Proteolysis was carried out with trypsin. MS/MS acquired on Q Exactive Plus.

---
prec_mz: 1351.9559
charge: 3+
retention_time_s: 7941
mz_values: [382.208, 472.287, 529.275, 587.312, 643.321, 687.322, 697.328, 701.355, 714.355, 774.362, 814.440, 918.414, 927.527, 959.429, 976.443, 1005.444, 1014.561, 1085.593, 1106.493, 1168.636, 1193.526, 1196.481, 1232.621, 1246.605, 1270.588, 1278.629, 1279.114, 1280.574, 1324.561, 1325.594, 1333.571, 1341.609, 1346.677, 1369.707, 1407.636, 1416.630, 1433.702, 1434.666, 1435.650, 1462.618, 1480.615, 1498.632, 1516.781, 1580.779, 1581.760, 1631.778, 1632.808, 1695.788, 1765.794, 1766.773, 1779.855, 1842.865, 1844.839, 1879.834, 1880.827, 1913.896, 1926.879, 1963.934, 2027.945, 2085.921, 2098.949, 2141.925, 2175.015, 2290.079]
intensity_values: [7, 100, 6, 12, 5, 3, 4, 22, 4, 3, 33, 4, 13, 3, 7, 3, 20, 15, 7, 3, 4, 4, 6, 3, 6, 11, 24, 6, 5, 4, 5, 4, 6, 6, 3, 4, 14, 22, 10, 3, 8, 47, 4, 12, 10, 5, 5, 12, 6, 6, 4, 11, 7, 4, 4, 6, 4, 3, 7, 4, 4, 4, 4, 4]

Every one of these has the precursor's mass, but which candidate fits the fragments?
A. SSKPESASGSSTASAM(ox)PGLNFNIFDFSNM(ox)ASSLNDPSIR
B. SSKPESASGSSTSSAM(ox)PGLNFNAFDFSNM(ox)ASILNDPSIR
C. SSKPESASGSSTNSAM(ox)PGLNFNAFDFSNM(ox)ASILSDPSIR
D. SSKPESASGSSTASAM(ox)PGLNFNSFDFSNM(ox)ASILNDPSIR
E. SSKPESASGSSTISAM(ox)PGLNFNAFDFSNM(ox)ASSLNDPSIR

B = SSKPESASGSSTSSAM(ox)PGLNFNAFDFSNM(ox)ASILNDPSIR.

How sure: firm
Labelled peaks:
472.287,y4+
1498.632,b16+
814.440,y7+
701.355,y6+
1014.561,y9+
1085.593,y10+
1433.702,y13+
927.527,y8+
1695.788,y15+
1580.779,y14+
587.312,y5+
1842.865,y16+
1480.615,b16-H2O+
382.208,b4-H2O+
1106.493,b12+
2027.945,y18+
1765.794,b19+
1232.621,y11+
1369.707,y13-CH4SO+
1346.677,y12+
1913.896,y17+
529.275,int PGLNF
643.321,int PGLNFN
1333.571,b15-H2O+
1880.827,b20+ M+1
1516.781,y14-CH4SO+
1193.526,b13+
2175.015,y19+
918.414,b10+
1879.834,b20+
687.322,b7+
774.362,b8+
1168.636,y11-CH4SO+
1005.444,b11+